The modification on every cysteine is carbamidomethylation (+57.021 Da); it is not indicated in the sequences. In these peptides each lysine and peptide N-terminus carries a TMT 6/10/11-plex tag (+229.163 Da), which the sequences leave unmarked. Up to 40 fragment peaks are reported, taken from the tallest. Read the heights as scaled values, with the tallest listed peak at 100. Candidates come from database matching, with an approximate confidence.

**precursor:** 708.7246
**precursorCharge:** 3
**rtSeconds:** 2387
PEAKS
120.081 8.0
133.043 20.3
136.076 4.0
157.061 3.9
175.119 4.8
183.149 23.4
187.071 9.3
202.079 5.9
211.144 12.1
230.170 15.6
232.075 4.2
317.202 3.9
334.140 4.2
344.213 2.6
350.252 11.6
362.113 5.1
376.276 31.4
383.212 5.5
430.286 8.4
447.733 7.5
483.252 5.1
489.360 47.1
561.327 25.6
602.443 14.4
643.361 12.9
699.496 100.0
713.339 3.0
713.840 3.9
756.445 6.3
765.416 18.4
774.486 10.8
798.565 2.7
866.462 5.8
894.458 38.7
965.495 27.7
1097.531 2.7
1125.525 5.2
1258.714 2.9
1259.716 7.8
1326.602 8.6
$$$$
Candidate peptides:
1. SLMFGEACSNVPIIK - 50%
2. SLMFGEACSNVPILK - 50%
Precursor neutral mass: 2123.152 Da
What each peak is (first sequence): 120.081 (imm. F), 133.043 (imm. C(cam)), 183.149 (PI-CO internal), 187.071 (GE internal), 211.144 (PI internal), 230.170 (tag ion), 232.075 (AC internal), 317.202 (b1), 334.140 (FGE internal), 350.252 (y4²⁺), 362.113 (CSN internal), 376.276 (y1), 430.286 (b2), 489.360 (y2), 561.327 (b3), 602.443 (y3), 699.496 (y4), 765.416 (b5), 798.565 (y5), 866.462 (a6), 894.458 (b6), 965.495 (b7), 1097.531 (a8), 1125.525 (b8), 1326.602 (b10)

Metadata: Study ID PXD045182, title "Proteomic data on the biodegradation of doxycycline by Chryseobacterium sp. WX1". Origin (species): Chryseobacterium sp. P567. Recorded for this sample: strain: WX1; material: cells; time: 24 h; medium: doxycycline degradation medium. The digestion used trypsin. Acquired on Orbitrap Exploris 480 with HCD.